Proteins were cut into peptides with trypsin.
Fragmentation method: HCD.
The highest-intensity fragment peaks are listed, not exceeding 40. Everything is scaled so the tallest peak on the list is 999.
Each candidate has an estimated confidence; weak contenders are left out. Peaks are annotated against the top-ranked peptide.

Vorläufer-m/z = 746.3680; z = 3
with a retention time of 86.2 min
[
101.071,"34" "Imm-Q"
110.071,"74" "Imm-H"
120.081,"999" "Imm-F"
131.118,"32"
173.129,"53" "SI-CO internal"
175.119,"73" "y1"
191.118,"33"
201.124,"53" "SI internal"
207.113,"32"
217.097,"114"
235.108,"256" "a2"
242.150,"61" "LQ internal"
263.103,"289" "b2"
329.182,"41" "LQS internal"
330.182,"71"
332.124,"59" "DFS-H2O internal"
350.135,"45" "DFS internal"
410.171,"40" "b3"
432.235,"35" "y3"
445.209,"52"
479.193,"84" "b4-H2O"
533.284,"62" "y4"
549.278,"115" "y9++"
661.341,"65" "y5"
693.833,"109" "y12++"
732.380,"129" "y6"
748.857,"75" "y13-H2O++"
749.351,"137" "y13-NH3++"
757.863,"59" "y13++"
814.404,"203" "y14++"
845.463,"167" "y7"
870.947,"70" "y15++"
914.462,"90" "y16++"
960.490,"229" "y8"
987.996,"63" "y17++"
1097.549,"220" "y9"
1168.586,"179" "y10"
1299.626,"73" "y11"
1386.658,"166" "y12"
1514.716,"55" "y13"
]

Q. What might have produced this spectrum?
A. FDFSILQSMAHDLAQTAWR
Chance of being right: 0.99

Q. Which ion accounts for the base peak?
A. At m/z 120.081: Imm-F, corresponding to the immonium ion of phenylalanine.